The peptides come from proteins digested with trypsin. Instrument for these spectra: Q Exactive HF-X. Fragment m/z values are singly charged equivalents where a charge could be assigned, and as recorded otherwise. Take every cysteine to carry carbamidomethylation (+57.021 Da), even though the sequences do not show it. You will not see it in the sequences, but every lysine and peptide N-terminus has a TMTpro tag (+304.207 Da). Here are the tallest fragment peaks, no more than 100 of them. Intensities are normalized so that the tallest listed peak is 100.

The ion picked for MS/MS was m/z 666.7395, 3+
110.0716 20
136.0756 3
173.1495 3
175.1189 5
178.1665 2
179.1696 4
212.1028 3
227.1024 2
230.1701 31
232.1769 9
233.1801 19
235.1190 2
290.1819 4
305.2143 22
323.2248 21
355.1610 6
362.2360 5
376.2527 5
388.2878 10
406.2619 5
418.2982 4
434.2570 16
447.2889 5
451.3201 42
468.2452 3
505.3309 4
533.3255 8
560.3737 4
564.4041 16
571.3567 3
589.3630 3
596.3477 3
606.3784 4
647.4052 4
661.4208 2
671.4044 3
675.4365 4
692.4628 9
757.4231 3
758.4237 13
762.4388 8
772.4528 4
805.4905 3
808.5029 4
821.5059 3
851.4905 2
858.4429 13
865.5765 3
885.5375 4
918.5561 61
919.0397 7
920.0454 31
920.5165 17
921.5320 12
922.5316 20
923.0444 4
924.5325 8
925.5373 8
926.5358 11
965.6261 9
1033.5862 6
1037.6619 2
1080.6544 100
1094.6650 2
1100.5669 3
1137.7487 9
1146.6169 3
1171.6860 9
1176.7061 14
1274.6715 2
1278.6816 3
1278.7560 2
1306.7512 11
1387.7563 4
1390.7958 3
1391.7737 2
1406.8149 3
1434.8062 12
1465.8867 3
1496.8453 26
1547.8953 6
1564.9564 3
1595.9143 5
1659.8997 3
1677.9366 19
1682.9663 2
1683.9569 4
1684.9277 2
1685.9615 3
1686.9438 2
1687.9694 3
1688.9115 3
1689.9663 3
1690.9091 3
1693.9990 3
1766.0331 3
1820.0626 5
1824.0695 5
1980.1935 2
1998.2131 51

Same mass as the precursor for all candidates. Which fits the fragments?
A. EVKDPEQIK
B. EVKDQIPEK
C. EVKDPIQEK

The answer is A, EVKDPEQIK. Compare the matched b and y ions: 16 for A, 10 for B and 12 for C.

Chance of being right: 0.99
Assigned peaks: y1 451.3201; y2 564.4041; y3 692.4628; y4 821.5059; y5 918.5561; y6 1033.5862; y7 1465.8867; y8 1564.9564; b1 434.2570; b2 533.3255; b3 965.6261; b4 1080.6544; b5^2+ 589.3630; b6 1306.7512; b7 1434.8062; b8 1547.8953; y3-NH3 675.4365; a1 406.2619; a2 505.3309; a6 1278.7560; a7 1406.8149; precursor 1998.2131; int PEQ 355.1610; int PEQI 468.2452; int VKD 647.4052; cleaved tag 305.2143